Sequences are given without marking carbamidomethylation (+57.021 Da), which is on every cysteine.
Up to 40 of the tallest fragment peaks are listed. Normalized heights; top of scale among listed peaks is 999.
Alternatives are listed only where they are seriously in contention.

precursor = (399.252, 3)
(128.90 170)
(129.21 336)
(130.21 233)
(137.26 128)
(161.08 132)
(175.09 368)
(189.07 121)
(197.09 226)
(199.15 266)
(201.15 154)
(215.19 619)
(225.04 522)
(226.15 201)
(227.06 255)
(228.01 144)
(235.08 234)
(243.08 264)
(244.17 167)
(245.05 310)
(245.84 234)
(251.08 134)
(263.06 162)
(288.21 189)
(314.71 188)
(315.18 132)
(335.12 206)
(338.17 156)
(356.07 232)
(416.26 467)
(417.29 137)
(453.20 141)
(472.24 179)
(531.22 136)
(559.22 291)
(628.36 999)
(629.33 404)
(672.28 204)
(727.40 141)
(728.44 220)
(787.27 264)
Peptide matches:
1. LLEIVPDKIR, probability 99%
Chemical formula: C55H98N14O15
Theoretical neutral mass: 1194.7336 Da
Cleavages seen: 7 of 9
What each peak is:
(128.90 170) = none
(129.21 336) = none
(130.21 233) = none
(137.26 128) = none
(161.08 132) = none
(175.09 368) = y1
(189.07 121) = none
(197.09 226) = none
(199.15 266) = a2
(201.15 154) = none
(215.19 619) = none
(225.04 522) = none
(226.15 201) = none
(227.06 255) = b2
(228.01 144) = none
(235.08 234) = none
(243.08 264) = none
(244.17 167) = none
(245.05 310) = none
(245.84 234) = none
(251.08 134) = none
(263.06 162) = none
(288.21 189) = y2
(314.71 188) = y5++
(315.18 132) = none
(335.12 206) = none
(338.17 156) = b3-H2O
(356.07 232) = none
(416.26 467) = y3
(417.29 137) = y3 13C
(453.20 141) = none
(472.24 179) = none
(531.22 136) = y4
(559.22 291) = none
(628.36 999) = y5
(629.33 404) = y5 13C
(672.28 204) = none
(727.40 141) = y6
(728.44 220) = none
(787.27 264) = none

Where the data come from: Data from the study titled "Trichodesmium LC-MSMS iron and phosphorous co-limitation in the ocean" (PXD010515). Sample from Trichodesmium erythraeum IMS101. Experimental condition: strain: IMS101. enzyme=trypsin. Mass spectrometer: Orbitrap Fusion. Low-resolution MS/MS; allow 0.5 m/z on fragment masses.